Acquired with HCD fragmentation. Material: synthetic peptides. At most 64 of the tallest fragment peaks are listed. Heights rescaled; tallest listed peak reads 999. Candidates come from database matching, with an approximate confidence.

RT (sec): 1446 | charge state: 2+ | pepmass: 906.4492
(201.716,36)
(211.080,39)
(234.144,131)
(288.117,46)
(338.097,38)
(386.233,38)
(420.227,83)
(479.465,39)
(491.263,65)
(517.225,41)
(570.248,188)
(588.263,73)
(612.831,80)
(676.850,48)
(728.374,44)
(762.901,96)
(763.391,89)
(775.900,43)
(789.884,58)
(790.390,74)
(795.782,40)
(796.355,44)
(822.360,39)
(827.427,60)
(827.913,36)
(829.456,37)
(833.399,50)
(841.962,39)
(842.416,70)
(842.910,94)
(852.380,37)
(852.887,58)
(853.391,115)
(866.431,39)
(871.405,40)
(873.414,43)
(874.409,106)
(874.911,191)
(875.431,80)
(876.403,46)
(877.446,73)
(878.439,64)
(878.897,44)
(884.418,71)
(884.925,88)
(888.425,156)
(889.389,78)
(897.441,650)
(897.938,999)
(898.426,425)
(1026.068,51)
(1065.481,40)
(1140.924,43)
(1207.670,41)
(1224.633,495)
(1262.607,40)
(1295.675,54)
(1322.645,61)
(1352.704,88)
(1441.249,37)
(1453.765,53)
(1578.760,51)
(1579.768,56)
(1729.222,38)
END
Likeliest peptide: GTEATGAPHLEEKAWSK
Probability: 99%
Theoretical neutral mass: 1810.8850 Da; Error: -0.6 ppm; Stretches of unproven order: G1-T2, P8-H9, E11-K13
Annotation: 234.144 -> y2+ +SK | 420.227 -> y3+ +W | 491.263 -> y4+ +A | 877.446 -> y7+ +EEK | 1224.633 -> y10+ +PHL | 612.831 -> y10++ | 1295.675 -> y11+ +A | 1352.704 -> y12+ +G | 676.850 -> y12++ | 1453.765 -> y13+ +T | 762.901 -> y14++ +A | 827.427 -> y15++ +E | 288.117 -> b3+ +GTE | 517.225 -> b6+ +ATG | 588.263 -> b7+ +A | 822.360 -> b9+ +PH | 1578.760 -> b15+ | 789.884 -> b15++ | 833.399 -> b16++ +S | 570.248 -> b7-H2O+ | 897.441 -> precursor-H2O++ | 897.938 -> precursor-NH3++ | 790.390 -> b15++ iso1 | 1579.768 -> b15+ iso1